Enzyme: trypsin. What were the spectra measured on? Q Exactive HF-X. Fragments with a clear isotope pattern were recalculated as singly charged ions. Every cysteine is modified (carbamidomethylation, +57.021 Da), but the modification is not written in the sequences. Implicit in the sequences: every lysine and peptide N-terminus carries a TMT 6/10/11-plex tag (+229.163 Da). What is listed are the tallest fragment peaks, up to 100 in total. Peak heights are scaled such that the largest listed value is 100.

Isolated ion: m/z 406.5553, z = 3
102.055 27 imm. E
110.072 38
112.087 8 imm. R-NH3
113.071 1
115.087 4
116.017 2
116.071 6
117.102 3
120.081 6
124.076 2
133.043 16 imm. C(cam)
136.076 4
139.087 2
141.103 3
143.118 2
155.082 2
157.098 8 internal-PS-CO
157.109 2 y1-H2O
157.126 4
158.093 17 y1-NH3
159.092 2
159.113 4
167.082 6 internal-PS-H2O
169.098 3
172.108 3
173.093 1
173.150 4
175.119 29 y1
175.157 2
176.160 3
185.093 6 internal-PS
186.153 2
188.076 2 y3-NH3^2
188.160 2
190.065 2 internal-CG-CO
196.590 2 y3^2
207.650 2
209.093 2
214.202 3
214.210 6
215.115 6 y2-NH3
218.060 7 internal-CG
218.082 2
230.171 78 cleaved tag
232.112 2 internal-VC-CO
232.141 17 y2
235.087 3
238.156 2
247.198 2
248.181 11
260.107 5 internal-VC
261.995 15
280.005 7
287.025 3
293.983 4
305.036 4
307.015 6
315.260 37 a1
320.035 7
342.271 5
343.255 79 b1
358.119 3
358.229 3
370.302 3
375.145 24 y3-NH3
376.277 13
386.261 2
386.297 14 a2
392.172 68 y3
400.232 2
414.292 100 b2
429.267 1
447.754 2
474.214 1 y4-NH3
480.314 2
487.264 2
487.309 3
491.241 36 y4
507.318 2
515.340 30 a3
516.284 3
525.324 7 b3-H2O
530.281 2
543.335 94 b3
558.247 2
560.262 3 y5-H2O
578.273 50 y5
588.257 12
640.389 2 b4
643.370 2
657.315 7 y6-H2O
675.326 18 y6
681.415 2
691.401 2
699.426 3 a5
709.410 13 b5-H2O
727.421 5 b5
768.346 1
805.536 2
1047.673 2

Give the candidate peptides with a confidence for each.
IAEPSVCGR (prob. 0.99)